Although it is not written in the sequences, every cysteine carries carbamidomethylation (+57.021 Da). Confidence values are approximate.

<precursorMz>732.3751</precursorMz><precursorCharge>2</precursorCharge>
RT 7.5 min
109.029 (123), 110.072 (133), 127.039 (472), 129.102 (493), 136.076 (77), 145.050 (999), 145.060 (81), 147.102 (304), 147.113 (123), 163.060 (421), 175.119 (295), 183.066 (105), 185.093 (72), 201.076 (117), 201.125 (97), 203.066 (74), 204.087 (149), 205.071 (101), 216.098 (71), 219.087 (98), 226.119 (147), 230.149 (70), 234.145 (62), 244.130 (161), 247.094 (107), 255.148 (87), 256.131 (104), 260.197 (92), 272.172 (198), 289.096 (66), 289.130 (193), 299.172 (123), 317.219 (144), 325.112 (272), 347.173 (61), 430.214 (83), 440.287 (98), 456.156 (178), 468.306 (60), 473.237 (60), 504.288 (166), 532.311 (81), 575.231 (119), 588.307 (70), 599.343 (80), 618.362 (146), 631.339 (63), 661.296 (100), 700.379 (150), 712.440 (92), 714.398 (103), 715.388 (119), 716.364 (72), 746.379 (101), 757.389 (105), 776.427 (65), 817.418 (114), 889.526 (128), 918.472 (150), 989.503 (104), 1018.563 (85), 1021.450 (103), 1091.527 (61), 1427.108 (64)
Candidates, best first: {"SDDKELSGKPLM[Oxidation]K": 0.90}
PTMs: oxidation on M12; Chemical formula: C61H106N16O23S; Calculated mass: 1462.7337 Da; Precursor mass error: +1.3 ppm; Bond coverage: 6 of 12; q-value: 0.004; Organism: Chlamydomonas reinhardtii; Neutral mass: 1462.736 Da; Residues whose order the peaks leave open: S1-D2, D3-K4, S7-K9, P10-M12
Peak assignments:
- y1-18, 129.102
- y1, 147.113
- b2, 203.066
- y2-64, 230.149
- y4-64, 440.287
- y4, 504.288
- b5, 575.231
- y11-64^2, 599.343
- y11^2, 631.339
- prec-64^2, 700.379
- y7-64, 712.440
- y7, 776.427
- y8, 889.526
- y9, 1018.563

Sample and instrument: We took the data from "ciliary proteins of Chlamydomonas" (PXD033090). Material from Chlamydomonas reinhardtii was analysed. Sample conditions: strain: 21gr (CC-1690, mt+); genotype: wild type; material: cilia. The proteins had been digested by trypsin. The instrument in this experiment was Q Exactive HF; ions were fragmented by HCD.